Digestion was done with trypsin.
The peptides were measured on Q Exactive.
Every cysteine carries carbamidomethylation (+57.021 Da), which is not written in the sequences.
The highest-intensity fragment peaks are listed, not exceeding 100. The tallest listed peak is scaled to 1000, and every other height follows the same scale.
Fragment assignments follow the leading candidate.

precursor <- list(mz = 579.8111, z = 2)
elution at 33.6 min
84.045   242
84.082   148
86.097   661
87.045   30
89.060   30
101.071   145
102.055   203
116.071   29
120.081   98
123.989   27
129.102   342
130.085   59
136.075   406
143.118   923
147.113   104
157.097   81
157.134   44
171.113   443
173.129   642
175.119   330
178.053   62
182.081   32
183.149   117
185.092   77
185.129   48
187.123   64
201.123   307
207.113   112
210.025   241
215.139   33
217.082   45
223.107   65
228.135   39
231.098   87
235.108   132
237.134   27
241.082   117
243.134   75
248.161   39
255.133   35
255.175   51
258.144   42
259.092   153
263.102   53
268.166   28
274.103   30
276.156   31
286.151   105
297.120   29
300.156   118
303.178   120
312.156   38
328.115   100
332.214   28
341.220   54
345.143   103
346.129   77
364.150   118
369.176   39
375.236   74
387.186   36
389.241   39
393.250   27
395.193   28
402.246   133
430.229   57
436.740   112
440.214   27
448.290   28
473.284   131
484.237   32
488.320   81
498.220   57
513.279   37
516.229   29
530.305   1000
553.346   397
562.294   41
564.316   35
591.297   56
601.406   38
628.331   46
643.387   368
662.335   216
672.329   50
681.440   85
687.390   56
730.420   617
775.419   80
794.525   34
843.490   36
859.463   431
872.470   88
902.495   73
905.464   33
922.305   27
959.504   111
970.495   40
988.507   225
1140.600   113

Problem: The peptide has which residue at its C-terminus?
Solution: R (arginine).

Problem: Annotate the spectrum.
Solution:
ion	m/z
y(1)	175.119
y(2)	303.178
y(3)	402.246
y(4)	473.284
y(5)	530.305
y(6)	643.387
y(7)	730.420
y(8)	859.463
y(9)	988.507
b(2)	171.113
b(3)	300.156
b(5)	516.229
y(2)-NH3	286.151
y(5)-NH3	513.279
y(9)-H2O	970.495
b(5)-H2O	498.220
a(2)	143.118
int LE-CO	215.139
int ES	217.082
int VQ	228.135
int EE-CO	231.098
int EE-H2O	241.082
int LE	243.134
int SLG	258.144
int EE	259.092
int LGAV	341.220
int ESLG	387.186
imm(E-H2O)	84.045
imm(L/I)	86.097
imm(Q)	101.071
imm(E)	102.055

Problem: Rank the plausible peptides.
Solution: GLEESLGAVQR, high
Probable co-eluting peptide: TVSPIASDLEK (2+, m/z 580.31): y(1) 147.113, b(2) 201.123, y(2) 276.156, y(3) 389.241, y(5) 591.297, y(6) 662.335, y(7) 775.419, y(8) 872.470, y(9) 959.504